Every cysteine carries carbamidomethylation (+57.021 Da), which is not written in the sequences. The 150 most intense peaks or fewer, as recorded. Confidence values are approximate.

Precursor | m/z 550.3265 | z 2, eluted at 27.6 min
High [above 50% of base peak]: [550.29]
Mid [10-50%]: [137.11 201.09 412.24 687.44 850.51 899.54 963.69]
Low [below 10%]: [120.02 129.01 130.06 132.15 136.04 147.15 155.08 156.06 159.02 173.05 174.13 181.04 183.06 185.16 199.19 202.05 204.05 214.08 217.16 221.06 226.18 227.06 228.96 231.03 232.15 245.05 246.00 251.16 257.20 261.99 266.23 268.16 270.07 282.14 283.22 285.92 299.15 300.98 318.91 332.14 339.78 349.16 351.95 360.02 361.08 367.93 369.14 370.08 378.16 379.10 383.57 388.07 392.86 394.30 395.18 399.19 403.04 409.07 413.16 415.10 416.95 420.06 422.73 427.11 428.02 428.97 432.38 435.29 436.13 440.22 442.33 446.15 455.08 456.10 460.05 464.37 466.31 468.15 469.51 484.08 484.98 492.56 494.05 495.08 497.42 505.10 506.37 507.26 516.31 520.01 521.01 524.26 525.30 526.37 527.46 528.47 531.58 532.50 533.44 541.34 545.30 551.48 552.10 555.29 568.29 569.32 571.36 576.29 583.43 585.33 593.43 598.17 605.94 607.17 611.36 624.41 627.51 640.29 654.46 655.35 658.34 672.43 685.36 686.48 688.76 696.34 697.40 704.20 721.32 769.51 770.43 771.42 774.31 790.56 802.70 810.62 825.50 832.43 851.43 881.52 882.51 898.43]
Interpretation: K[+8.0142]LYYQQLK[+8.0142], 0.99
Modified residues: a heavy SILAC label on K1 and a heavy SILAC label on K8; Explained intensity: 18%; Bonds covered: 6 of 7; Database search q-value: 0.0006
Assignments: 136.04 imm Y, 137.11 y1-H2O, 155.08 y1, 232.15 b2-H2O, 268.16 y2, 524.26 y4, 541.34 prec-H2O++, 576.29 b4, 686.48 b5-H2O, 687.44 y5, 832.43 b6, 850.51 y6, 851.43 y6 iso1, 963.69 y7

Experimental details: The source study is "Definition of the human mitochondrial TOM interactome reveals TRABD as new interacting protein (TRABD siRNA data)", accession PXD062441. The sample was sourced from Homo sapiens. Experimental condition: strain: HEK293 Flp-In T-REx; material: whole cell lysate; medium: SILAC DMEM high glucose with 10% dialyzed FBS; time: 72 h after siRNA transfection; silac mix: TRABD siRNA versus non-targeting siRNA. Cleavage enzyme: trypsin. The mass spectrometer used was Orbitrap Ascend, with HCD as the fragmentation method. Low-resolution MS/MS; allow 0.5 m/z on fragment masses.